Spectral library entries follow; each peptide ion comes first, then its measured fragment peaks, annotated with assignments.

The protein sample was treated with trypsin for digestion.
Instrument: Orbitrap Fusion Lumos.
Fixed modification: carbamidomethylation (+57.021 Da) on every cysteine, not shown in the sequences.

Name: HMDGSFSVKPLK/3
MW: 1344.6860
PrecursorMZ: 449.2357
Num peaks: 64
101.071 2
104.053 39 imm M
110.071 13 imm H
120.081 16 imm F
129.102 12 y1-H2O
130.086 4 y1-NH3
147.113 5 y1
149.074 22
158.092 1
170.063 1
175.119 18
183.149 3
185.164 1
193.108 4
196.144 1
197.128 2
211.144 2
214.154 3
224.140 1
226.053 2
241.112 1 a2
243.079 10
252.145 2
253.094 2
260.106 31
260.195 2 y2
263.640 2
269.106 5 b2
277.141 2
294.166 5
295.149 3
310.157 2
312.177 100
338.153 1
339.239 2 y3-H2O
357.249 12 y3
366.125 1 b3-H2O
366.694 1
373.190 5
375.206 4
384.134 1 b3
410.177 2
427.203 9
438.232 3
441.154 2 b4
485.343 3 y4
500.191 1 a5
509.250 1
510.175 6 b5-H2O
526.272 19
528.185 5 b5
552.248 3
579.322 2
584.411 1 y5
621.348 2
622.334 3
639.356 46
671.443 4 y6
675.255 2 b6
744.278 1 b7-H2O
749.405 1
750.388 21
767.415 10
863.422 3
Confidence: 99%